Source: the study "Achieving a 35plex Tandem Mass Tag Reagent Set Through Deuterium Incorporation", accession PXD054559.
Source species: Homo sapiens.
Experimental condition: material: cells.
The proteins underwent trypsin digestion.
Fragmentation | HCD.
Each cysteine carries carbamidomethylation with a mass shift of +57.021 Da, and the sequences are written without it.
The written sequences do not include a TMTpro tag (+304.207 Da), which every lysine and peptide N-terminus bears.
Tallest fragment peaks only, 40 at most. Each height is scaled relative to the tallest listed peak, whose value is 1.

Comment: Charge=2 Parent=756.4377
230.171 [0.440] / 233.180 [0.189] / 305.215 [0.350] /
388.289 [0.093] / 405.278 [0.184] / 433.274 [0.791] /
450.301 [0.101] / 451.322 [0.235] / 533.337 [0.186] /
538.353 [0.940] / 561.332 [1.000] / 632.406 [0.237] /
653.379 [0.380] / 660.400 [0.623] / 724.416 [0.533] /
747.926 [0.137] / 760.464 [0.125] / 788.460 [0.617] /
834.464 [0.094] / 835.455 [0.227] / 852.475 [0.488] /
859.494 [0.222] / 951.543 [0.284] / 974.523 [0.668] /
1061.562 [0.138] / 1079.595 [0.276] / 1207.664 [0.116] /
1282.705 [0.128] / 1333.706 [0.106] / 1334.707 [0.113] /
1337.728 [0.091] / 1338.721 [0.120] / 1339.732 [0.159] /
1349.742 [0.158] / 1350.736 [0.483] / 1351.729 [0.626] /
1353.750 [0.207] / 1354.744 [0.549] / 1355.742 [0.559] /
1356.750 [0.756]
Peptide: QQVQADSK (99%)
Molecular formula: C52[13C]14H112N14[15N]4O21; Calculated monoisotopic mass: 1510.8601 Da; Precursor error: +0.5 ppm; Matched intensity: 64%; Source protein: Syntaxin-binding protein 4 (STXBP4, Q6ZWJ1); Species: Homo sapiens
Fragment annotation: 451.322 -> y1+ | 538.353 -> y2+ | 653.379 -> y3+ | 724.416 -> y4+ | 852.475 -> y5+ | 951.543 -> y6+ | 1079.595 -> y7+ | 433.274 -> b1+ | 561.332 -> b2+ | 660.400 -> b3+ | 788.460 -> b4+ | 859.494 -> b5+ | 974.523 -> b6+ | 1061.562 -> b7+ | 834.464 -> y5-H2O+ | 835.455 -> y5-NH3+ | 405.278 -> a1+ | 533.337 -> a2+ | 632.406 -> a3+ | 760.464 -> a4+ | 747.926 -> p-NH3++ | 305.215 -> intact tag